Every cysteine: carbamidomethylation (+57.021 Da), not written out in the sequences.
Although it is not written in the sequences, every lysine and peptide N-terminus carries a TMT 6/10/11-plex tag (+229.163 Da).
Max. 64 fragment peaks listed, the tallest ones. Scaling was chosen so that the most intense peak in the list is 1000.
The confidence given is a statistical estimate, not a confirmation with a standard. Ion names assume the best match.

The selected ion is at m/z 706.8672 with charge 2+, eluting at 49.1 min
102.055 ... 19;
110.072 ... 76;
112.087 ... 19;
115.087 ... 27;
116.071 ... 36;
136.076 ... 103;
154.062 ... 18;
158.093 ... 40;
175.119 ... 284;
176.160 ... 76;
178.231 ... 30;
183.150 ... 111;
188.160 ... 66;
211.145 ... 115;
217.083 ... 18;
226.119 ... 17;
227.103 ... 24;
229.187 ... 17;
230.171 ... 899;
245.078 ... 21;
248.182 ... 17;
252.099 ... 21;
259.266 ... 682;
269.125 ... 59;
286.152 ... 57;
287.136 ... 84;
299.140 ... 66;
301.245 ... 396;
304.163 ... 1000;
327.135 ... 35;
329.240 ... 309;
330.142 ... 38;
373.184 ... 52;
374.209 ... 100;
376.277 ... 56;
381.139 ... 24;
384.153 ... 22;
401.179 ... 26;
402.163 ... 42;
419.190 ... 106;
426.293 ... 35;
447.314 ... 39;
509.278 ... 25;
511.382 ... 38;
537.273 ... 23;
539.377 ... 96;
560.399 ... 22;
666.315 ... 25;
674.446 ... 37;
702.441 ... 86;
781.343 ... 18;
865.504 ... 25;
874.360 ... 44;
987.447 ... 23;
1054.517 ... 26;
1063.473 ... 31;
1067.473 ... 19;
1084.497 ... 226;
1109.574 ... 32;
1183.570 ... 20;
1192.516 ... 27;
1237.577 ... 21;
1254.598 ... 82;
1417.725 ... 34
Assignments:
ion	m/z
y1 +R	175.119
y2 +E	304.163
y3 +N[Deamidated]	419.190
y6 +YYE	874.360
y7 +I	987.447
y8 +P	1084.497
b1 +V	329.240
b2 +P	426.293
b3 +I	539.377
b4 +Y	702.441
b5 +Y	865.504
b7 +EN[Deamidated]	1109.574
y1-NH3	158.093
y2-H2O	286.152
y2-NH3	287.136
y3-H2O	401.179
y3-NH3	402.163
y8-NH3	1067.473
a1	301.245
a3	511.382
a4	674.446
int(PI-CO)	183.150
int(PI)	211.145
int(EN[Deamidated]-CO)	217.083
int(EN[Deamidated])	245.078
int(YY-CO)	299.140
int(YY)	327.135
int(PIY)	374.209
int(PIYY)	537.273
int(PIYYE)	666.315
int(PIYYEN[Deamidated])	781.343
imm E	102.055
imm R-NH3	112.087
imm Y	136.076
whole tag	230.171
First choice: VPIYYEN[Deamidated]ER
Est. probability: 0.99
PTMs: deamidation on N7
Calculated mass: 1411.7186 Da
Mass error: +0.9 ppm
Matched intensity: 73%
Cleavages seen: 8 of 8
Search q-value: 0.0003
Taxon: Bacillus subtilis
Residues the ladder does not order: none

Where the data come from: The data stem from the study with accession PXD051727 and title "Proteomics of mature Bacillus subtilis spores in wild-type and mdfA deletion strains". The sample is from Bacillus subtilis PY79. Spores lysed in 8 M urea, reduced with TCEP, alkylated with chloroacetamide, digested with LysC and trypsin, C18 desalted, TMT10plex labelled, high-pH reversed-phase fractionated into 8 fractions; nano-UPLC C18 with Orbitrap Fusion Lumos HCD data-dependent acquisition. The sample: strain: PY79; material: mature spores; extract: high pH reversed-phase peptide fraction; fraction: 1. Cleavage enzyme: trypsin.